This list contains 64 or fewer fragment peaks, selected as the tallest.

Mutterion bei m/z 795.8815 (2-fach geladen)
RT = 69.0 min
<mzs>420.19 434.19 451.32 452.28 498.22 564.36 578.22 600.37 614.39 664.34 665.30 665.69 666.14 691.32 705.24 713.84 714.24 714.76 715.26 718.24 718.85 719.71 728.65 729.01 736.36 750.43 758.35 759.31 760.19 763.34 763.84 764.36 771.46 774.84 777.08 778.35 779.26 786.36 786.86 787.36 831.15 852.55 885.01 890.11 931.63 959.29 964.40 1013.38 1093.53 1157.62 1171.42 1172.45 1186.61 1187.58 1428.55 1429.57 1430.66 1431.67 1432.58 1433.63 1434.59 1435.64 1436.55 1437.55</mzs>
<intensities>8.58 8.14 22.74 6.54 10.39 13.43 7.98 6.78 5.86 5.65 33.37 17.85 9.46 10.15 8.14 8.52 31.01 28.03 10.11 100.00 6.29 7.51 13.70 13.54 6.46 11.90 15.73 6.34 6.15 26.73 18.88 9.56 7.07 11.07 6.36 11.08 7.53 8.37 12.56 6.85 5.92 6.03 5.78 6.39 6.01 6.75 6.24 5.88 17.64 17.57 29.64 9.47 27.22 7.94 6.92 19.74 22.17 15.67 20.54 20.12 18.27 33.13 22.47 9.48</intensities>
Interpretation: [TMTpro]-DSALSWEYC[Carbamidomethyl]R, high
PTMs: a TMTpro tag on the N-terminus and carbamidomethylation on C9 | Theoretical neutral mass: 1589.7469 Da | Error: +1.0 ppm | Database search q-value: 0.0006
Interpreted peaks:
- b1, 420.19
- y3, 498.22
- b3, 578.22
- b4, 691.32
- a5, 750.43
- b5, 778.35
- precursor-H2O++, 786.86
- b6, 964.40
- y7, 1013.38
- b7, 1093.53
- y9, 1171.42
- y9 13C, 1172.45

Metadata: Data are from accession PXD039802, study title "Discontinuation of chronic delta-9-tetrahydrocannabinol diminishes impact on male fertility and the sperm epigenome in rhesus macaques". The sample comes from Macaca mulatta. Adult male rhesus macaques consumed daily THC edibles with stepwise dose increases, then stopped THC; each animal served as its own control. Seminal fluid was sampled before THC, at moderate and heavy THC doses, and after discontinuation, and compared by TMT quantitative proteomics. Recorded for this sample: run type: fraction series; material: seminal fluid; mixed conditions: pre-THC, moderate THC, heavy THC and post-discontinuation samples plus pooled reference. Digestion was done with trypsin. The instrument was Orbitrap Fusion. Low-resolution MS/MS; allow 0.5 m/z on fragment masses.